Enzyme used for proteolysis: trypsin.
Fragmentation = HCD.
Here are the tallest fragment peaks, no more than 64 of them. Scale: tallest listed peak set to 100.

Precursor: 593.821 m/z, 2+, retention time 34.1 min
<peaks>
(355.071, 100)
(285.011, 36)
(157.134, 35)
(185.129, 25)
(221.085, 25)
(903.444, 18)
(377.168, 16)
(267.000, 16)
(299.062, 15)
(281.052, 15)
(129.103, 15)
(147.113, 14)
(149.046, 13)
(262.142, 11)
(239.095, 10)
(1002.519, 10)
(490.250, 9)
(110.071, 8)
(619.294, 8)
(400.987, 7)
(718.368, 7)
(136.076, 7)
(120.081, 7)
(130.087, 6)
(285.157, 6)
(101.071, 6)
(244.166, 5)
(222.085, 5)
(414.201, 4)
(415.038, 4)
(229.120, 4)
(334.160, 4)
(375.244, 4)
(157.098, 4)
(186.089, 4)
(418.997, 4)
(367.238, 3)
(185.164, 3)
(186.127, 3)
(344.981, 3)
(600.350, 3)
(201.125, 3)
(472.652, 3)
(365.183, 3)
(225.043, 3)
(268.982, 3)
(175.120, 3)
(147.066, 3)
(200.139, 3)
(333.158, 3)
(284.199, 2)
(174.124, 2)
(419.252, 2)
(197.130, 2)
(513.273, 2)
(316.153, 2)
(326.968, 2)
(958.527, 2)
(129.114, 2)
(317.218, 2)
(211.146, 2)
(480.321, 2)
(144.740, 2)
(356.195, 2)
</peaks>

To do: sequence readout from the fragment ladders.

Precursor (2+) at m/z 593.821: neutral mass 1185.627 Da.

Reading from the C-terminal end, the y series starts at water plus a proton (19.018):
y1 147.113: +128.095 = K
y2 262.142: +115.029 = D
y3 377.168: +115.026 = perhaps D
y4 490.250: +113.082 = L/I
y5 619.294: +129.044 = E
y6 718.368: +99.074 = V
y8 903.444: +185.076 = a gap that may be A + N, or G + Q (this step gives no order)
y9 1002.519: +99.075 = V
MH+ exceeds the last y ion by 184.12, corresponding to a gap that may be A + L/I (this step gives no order)

b ions, from the N-terminus, starting at a proton (1.007):
b2 185.129: +184.122 = a gap that may be A + L/I (this step gives no order)
b3 284.199: +99.070 = V

So far the sequence reads <184.122>V<185.076>VEL<115.026>DK, with masses in place of the unread parts. L is written for L/I.

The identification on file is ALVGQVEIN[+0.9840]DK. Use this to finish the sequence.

AL weighs 184.121, for the gap of 184.122.
GQ weighs 185.080, for the gap of 185.076.
N[+0.9840] weighs 115.027, for the gap of 115.026.
The peptide's calculated mass is 1185.624 Da.

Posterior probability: 0.99
Peak assignments:
m/z 101.071: imm Q
m/z 129.103: y1-18
m/z 130.087: y1-17
m/z 147.113: y1
m/z 157.134: a2
m/z 185.129: b2
m/z 262.142: y2
m/z 284.199: b3
m/z 285.157: VGQ internal
m/z 377.168: y3
m/z 414.201: GQVE internal
m/z 490.250: y4
m/z 619.294: y5
m/z 718.368: y6
m/z 903.444: y8
m/z 1002.519: y9